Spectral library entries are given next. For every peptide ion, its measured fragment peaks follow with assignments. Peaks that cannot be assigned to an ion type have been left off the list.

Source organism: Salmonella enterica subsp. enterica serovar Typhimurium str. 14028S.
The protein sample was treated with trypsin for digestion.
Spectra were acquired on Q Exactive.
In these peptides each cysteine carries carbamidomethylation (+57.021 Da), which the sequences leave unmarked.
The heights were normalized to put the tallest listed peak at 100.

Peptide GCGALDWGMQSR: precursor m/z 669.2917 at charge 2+
101.071	10	immonium Q
218.059	13	b2
275.081	24	b3
346.117	13	b4
578.269	39	y5
764.357	83	y6
879.374	100	y7
992.456	39	y8
1120.523	97	y10
Certainty: 0.99